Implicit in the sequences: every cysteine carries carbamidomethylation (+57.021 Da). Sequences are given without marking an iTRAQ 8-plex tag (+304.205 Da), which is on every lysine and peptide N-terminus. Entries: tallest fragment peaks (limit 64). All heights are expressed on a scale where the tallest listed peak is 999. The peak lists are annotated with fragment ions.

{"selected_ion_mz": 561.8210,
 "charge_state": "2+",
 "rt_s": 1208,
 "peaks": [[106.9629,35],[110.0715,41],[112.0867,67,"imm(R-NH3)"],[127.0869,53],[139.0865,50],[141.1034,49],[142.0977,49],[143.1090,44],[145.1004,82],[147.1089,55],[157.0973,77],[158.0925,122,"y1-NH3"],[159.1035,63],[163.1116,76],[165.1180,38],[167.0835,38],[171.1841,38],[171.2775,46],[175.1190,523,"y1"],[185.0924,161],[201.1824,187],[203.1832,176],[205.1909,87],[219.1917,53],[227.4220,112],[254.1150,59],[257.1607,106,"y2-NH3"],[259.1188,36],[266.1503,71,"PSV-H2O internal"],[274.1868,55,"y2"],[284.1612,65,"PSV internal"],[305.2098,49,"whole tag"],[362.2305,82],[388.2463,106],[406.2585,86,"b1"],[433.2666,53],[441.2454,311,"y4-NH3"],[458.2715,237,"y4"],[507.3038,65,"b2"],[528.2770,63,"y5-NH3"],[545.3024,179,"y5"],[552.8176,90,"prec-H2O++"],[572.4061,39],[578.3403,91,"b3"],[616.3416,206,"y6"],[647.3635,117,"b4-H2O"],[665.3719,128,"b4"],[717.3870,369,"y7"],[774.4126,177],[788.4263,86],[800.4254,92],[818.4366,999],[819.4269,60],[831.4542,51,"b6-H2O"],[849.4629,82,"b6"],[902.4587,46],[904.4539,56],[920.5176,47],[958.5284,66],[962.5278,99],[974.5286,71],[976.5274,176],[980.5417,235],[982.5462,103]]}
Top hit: TTASPSVR
Posterior probability: 99%
PTMs: only the fixed ones
Molecular formula: C40[13C]7H83N14[15N]O16
Precursor mass error: -6.5 ppm
Matched intensity: 42%
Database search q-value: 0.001
Neutral mass: 1121.627 Da

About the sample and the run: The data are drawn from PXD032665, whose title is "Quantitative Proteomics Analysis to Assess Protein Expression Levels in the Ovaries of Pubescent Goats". Source organism: Capra hircus. Sample conditions: strain: Anhui white goat; material: ovary; itraq mix: prepubertal and pubertal ovaries. The protease used was trypsin. Mass spectrometer used: Q Exactive HF.